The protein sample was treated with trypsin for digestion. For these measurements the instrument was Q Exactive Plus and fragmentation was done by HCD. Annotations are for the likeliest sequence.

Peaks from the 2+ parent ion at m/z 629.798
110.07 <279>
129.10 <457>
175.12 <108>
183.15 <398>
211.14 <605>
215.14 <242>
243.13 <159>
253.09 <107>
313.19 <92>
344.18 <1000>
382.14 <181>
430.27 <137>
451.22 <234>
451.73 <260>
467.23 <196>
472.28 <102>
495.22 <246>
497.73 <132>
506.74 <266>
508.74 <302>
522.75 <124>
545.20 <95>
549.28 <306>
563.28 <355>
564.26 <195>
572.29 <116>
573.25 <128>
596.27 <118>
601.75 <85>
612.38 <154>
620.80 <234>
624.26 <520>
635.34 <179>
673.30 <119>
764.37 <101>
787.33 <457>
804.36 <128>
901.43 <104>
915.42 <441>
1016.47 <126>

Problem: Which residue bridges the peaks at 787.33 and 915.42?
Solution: The two peaks differ by 128.09; this matches lysine (K), residue mass 128.09.

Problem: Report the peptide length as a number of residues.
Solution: Its length is 10 residues.

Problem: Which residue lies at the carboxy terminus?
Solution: That is aspartate (D).

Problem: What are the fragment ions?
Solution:
* 344.18 = y3
* 211.14 = int. PL
* 624.26 = b5
* 787.33 = b6
* 915.42 = b7
* 183.15 = int. PL-CO
* 563.28 = b9²⁺
* 508.74 = y8²⁺
* 110.07 = imm. H
* 506.74 = b8²⁺
* 451.73 = y7²⁺ M+1
* 495.22 = b4
* 215.14 = a2
* 620.80 = precursor-H2O²⁺
* 451.22 = y7²⁺
* 467.23 = a4
* 564.26 = y9-H2O²⁺
* 382.14 = int. EDH
* 635.34 = y5
* 243.13 = b2
* 497.73 = b8-H2O²⁺
* 573.25 = y9²⁺
* 1016.47 = y8
* 596.27 = a5
* 253.09 = int. DH
* 901.43 = y7
* 472.28 = y4
* 764.37 = y6
* 545.20 = int. DHEY

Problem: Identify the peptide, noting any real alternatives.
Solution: LEDHEYKPLD
Confidence in the match: fairly confident

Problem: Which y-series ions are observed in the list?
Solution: y3, y4, y5, y6, y7, y8 and y9.

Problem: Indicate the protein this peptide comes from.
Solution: Calcium homeostasis endoplasmic reticulum protein (CHERP, Q8IWX8), residues 661 to 670.

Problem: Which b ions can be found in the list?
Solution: b2, b4, b5, b6, b7, b8 and b9.

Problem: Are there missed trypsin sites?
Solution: Missed sites: 0.